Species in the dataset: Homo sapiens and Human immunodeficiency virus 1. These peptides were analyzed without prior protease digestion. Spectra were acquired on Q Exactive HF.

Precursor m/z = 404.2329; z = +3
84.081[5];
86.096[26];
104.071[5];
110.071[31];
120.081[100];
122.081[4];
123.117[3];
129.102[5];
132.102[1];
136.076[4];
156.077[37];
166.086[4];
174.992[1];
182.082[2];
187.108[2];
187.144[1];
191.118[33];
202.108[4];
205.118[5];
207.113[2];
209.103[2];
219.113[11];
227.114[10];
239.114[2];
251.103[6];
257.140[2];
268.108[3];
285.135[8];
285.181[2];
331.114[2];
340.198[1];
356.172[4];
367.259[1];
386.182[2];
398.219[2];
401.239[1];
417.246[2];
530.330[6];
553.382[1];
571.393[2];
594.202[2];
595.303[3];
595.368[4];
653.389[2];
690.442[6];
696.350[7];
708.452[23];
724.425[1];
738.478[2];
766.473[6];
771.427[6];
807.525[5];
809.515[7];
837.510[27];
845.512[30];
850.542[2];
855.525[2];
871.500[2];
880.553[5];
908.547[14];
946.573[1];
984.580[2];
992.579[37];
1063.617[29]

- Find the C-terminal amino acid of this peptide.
  Histidine (H)

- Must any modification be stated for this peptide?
  Negative.

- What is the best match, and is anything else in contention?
  FAFHLRVLAH (secure)

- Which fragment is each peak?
  156.077: y1 +H, 227.114: y2 +A, 340.198: y3 +L, 595.368: y5 +RV, 708.452: y6 +L, 845.512: y7 +H, 992.579: y8 +F, 1063.617: y9 +A, 219.113: b2 +FA, 871.500: b7, 984.580: b8 +L, 209.103: y2-H2O, 191.118: a2, 257.140: int FH-CO, 285.135: int FH, 356.172: int AFH, 398.219: int FHL, 86.096: immonium L/I, 110.071: immonium H, 120.081: immonium F

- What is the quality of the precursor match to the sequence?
  Taking 404.2330 as the calculated m/z, the error equals -0.2 ppm.

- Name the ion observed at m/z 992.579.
  The ion y8 gives the peak at m/z 992.579; it corresponds to the last 8 residues (FHLRVLAH), charge 1+.

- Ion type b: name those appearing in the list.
  b2, b7 and b8.